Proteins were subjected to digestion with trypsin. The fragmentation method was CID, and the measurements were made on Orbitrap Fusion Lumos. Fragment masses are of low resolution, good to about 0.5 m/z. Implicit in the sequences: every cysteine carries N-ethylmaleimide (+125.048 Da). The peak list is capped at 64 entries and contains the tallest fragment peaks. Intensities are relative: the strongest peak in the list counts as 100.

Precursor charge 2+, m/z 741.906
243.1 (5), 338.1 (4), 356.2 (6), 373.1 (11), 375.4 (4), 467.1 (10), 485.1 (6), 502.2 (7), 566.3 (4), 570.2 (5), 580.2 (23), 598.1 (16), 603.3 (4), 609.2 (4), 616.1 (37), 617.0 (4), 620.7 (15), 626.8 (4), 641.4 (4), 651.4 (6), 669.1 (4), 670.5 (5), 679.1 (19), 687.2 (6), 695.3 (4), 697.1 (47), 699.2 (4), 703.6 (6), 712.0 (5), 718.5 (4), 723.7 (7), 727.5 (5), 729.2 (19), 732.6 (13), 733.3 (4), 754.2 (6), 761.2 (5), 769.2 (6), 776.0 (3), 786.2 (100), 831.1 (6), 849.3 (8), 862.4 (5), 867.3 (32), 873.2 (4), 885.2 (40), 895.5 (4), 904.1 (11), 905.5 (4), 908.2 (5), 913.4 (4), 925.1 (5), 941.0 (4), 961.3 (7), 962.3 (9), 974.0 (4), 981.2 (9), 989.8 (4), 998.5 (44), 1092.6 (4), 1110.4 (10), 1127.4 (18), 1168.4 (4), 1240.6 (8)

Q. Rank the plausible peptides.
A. ELLELVGINEPEK [0.99]

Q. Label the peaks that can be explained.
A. 786.2 is y7; 697.1 is b6; 998.5 is y9; 885.2 is y8; 616.1 is y5; 867.3 is b8; 580.2 is b5-H2O; 679.1 is b6-H2O; 729.2 is y6; 1127.4 is y10; 598.1 is b5; 620.7 is y11 2+; 732.6 is p-H2O 2+; 373.1 is y3; 467.1 is b4-H2O; 1110.4 is b10; 981.2 is b9; 849.3 is b8-H2O; 1240.6 is y11; 502.2 is y4; 754.2 is b7; 769.2 is y7-NH3; 570.2 is a5; 243.1 is b2; 338.1 is b3-H2O; 617.0 is y5 isotope

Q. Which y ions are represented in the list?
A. y3, y4, y5, y6, y7, y8, y9, y10 and y11.

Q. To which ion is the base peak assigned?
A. The signal at m/z 786.2 corresponds to y7, namely the last 7 residues (GINEPEK), charge 1+.

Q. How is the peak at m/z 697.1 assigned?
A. m/z 697.1 is b6: the first 6 residues (ELLELV), charge 1+.

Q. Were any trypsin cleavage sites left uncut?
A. Zero.